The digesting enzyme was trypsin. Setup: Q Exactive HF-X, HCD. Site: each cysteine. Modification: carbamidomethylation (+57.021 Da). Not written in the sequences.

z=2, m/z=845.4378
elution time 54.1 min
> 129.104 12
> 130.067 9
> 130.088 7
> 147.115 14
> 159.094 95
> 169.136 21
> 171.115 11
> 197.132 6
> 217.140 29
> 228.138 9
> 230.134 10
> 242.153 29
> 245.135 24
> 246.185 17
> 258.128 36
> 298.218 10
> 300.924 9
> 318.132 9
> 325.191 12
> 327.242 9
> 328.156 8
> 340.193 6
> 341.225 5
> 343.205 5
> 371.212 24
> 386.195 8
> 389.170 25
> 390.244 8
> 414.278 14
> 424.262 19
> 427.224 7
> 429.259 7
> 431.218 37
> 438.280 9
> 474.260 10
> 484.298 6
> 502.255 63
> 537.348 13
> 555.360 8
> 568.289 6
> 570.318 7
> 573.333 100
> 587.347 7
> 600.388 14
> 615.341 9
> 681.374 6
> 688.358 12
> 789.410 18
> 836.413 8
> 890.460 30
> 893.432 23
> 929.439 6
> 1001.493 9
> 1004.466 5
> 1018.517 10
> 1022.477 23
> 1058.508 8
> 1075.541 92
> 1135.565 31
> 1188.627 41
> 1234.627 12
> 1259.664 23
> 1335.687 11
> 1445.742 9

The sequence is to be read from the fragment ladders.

The precursor ion (m/z 845.4378, charge 2+) has a neutral mass of 1688.861 Da.

With water plus a proton (19.018) as the starting point, the y ladder from the C-terminus reads:
y1 147.115: +128.097 = K
y2 246.185: +99.070 = V
y(n) 573.333: +327.148 = residues not identified by this step
y(n) 688.358: +115.025 = D
y(n) 789.410: +101.052 = T
y(n) 890.460: +101.050 = T
y(n) 1018.517: +128.057 = Q
y(n) 1075.541: +57.024 = G
y(n) 1188.627: +113.086 = L/I
y(n) 1259.664: +71.037 = A
y(n) 1445.742: +186.078 = W
Delta mass, final y ion to intact peptide (MH+): 244.13 = maybe F + P, or L/I + M; order not shown

Here is the b series, read from the N-terminus and starting from a proton (1.007):
b2 245.135: +244.128 = maybe F + P, or L/I + M; order not shown
b3 431.218: +186.083 = W
b4 502.255: +71.037 = A
b5 615.341: +113.086 = L/I

Reading, N- to C-terminus: (244.128 Da)WALGQTTD(327.148 Da)VK (unresolved stretches are given as masses). Mass does not tell L from I, so L stands for either.

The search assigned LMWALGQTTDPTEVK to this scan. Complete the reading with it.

Gap 244.128 -> LM (244.125)
Gap 327.148 -> PTE (327.143)
The whole peptide comes to 1688.844 Da, against 1688.861 measured.

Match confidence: 0.90
Assigned peaks: 129.104: y1-H2O; 130.088: y1-NH3; 147.115: y1; 159.094: imm(W); 171.115: internal-LG; 217.140: a2; 230.134: internal-WA-CO; 242.153: internal-ALG; 245.135: b2; 246.185: y2; 258.128: internal-WA; 318.132: internal-MW; 328.156: internal-PTE; 371.212: internal-WAL; 389.170: internal-MWA; 427.224: internal-PTEV; 431.218: b3; 474.260: a4; 502.255: b4; 573.333: y5; 587.347: a5; 615.341: b5; 688.358: y6; 789.410: y7; 890.460: y8; 1001.493: y9-NH3; 1018.517: y9; 1058.508: y10-NH3; 1075.541: y10; 1188.627: y11; 1259.664: y12; 1445.742: y13